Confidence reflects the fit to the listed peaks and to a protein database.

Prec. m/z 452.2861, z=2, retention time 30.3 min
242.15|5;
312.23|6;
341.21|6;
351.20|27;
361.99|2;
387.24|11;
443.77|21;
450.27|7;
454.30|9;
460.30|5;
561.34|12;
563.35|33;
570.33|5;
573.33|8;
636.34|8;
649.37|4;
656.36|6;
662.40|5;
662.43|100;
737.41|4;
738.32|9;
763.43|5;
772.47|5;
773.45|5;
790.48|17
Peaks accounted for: y3 (351.20), y4 (450.27), y5 (563.35), y6 (662.43), y7 (790.48), b2 (242.15), b3 (341.21), b4 (454.30), y7-NH3 (773.45), y7-NH3 2+ (387.24), prec-NH3 2+ (443.77)
Candidates, best first:
#1 LQVIVFGK: 99%
PTMs: none
Chemical formula: C44H74N10O10
Calculated mass: 902.5589 Da
Precursor error: -1.4 ppm
Intensity explained: 74%
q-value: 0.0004
Precursor neutral mass: 902.558 Da

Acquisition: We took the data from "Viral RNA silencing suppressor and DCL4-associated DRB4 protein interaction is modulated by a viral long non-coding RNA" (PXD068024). Species of origin: Nicotiana benthamiana. The sample: material: leaf; treatment: TurboID-EYFP-p14 (bait); extract: streptavidin enrichment of biotinylated proteins; dose: 200 µM biotin; time: 40 h post-infiltration plus 6 h biotin; method: timsTOF Pro 2, DDA. Protease for the digest: trypsin.